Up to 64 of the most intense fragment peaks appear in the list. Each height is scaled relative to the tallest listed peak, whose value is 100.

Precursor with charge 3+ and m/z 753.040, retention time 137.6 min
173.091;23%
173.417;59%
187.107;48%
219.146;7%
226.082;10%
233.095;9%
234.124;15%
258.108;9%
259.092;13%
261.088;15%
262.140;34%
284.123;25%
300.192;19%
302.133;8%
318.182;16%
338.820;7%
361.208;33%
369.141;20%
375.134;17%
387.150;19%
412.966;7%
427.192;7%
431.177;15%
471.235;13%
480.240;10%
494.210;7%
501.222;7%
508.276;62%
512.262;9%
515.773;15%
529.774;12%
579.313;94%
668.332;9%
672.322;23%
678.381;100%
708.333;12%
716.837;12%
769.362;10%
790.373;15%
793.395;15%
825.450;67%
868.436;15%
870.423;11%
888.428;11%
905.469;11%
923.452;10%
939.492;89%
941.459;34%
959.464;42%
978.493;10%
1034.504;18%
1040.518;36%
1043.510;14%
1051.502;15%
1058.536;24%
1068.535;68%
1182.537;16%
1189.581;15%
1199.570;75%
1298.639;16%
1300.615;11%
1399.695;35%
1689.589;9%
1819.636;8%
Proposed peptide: ATEEQLK(cm)TVMENFVAFVDK, probability 0.75
Peaks accounted for:
b2+ 173.091
int(ME-CO) 233.095
int(EQ) 258.108
int(EE) 259.092
int(ME) 261.088
y2+ 262.140
b3-H2O+ 284.123
int(LK(cm)) 300.192
b3+ 302.133
int(FVA) 318.182
y3+ 361.208
int(EEQ-H2O) 369.141
int(MEN) 375.134
int(EEQ) 387.150
b4+ 431.177
b8-H2O++ 471.235
b8++ 480.240
y4+ 508.276
b9++ 529.774
y5+ 579.313
b6+ 672.322
y6+ 678.381
b12-NH3++ 708.333
b12++ 716.837
b13++ 790.373
y13++ 793.395
y7+ 825.450
y15-NH3++ 905.469
y8+ 939.492
b8-H2O+ 941.459
b8+ 959.464
y16++ 978.493
y17-NH3++ 1034.504
b9-H2O+ 1040.518
y9-NH3+ 1051.502
b9+ 1058.536
y9+ 1068.535
y10-NH3+ 1182.537
b10+ 1189.581
y10+ 1199.570
y11+ 1298.639
b11-H2O+ 1300.615
y12+ 1399.695

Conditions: The sample analysed here came from Homo sapiens. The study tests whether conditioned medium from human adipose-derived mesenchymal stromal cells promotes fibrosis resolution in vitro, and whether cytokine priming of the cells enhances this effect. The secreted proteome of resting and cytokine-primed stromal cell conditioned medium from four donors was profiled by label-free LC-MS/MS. Sample conditions: strain: adipose-derived mesenchymal stromal cells; material: conditioned medium; treatment: none (resting); extract: proteins retained on 3 kDa filter. Digestion protease: trypsin. Acquisition was done on Orbitrap Fusion.